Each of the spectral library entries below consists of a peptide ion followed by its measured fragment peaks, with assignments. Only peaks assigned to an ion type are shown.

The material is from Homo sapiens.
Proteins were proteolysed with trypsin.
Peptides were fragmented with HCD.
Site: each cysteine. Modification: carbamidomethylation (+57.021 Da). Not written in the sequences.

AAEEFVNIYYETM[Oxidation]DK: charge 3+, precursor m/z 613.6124
115.087 = 13 "a2" / 120.081 = 33 "imm. F" / 129.103 = 4 "y1-H2O" /
130.087 = 5 "y1-NH3" / 136.076 = 100 "imm. Y" / 143.082 = 13 "b2" /
147.113 = 4 "y1" / 214.119 = 3 "int(VN)" / 262.139 = 5 "y2" /
272.124 = 3 "b3" / 293.111 = 3 "int(YE)" / 330.130 = 3 "int(AEE)" /
364.119 = 4 "int(TM[Oxidation]D)" / 391.165 = 3 "y3-H2O" / 394.159 = 3 "int(YET)" /
401.165 = 8 "b4" / 409.176 = 5 "y3" / 446.223 = 10 "y4-CH4SO" /
510.227 = 22 "y4" / 548.239 = 13 "b5" / 575.266 = 5 "y5-CH4SO" /
621.254 = 8 "y5-H2O" / 639.265 = 25 "y5" / 647.301 = 5 "b6" /
738.331 = 32 "y6-CH4SO" / 744.323 = 5 "b7-NH3" / 761.348 = 21 "b7" /
802.327 = 66 "y6" / 857.410 = 5 "b8-NH3" / 874.428 = 20 "b8" /
901.397 = 24 "y7-CH4SO" / 965.395 = 38 "y7" / 1078.474 = 3 "y8" /
1079.482 = 3 "y8 M+1"
Estimated confidence: near certain